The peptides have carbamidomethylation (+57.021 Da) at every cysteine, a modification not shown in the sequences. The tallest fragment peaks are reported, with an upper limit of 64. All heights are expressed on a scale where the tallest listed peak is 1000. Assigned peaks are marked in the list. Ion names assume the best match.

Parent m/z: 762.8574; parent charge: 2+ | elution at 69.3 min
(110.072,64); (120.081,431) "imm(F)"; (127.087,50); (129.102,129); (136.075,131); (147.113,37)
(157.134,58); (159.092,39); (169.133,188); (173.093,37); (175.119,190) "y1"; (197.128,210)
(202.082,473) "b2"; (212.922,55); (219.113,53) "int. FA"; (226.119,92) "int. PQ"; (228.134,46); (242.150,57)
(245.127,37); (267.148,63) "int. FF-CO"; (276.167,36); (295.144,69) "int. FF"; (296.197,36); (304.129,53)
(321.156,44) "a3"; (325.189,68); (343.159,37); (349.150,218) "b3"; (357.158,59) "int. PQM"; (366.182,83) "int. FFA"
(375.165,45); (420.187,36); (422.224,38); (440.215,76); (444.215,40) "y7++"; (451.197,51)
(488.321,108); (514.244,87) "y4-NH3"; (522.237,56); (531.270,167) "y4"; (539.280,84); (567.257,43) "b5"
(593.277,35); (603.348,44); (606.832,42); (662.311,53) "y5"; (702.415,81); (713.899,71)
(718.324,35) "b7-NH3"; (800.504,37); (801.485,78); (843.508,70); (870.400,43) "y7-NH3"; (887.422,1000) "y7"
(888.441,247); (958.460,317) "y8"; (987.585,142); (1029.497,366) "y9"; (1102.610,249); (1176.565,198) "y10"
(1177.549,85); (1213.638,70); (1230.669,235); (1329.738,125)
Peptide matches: {"SNFFAAPQMPQMR": "99%"}
Modified residues: none
Calculated mass: 1523.7013 Da
Precursor error: -0.7 ppm
Matched intensity: 54%
Source protein: Uncharacterized protein (DPMN_183030, A0A9D4I575)
Residues: 25-37
Residues whose order the peaks leave open: S1-N2, P7-Q8, P10-M12
Further peaks fit a co-eluting peptide: VPVQDVSVVDLTVR (2+, m/z 763.43): 197.128 b2, 296.197 b3, 488.321 y4, 539.280 b5, 603.348 y5, 702.415 y6, 801.485 y7, 987.585 y9, 1102.610 y10, 1230.669 y11, 1329.738 y12

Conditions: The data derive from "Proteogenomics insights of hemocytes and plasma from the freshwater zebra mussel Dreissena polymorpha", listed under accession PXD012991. The sample was obtained from Dreissena polymorpha. Peptides were produced with trypsin as the protease. Analysis was carried out on Q Exactive.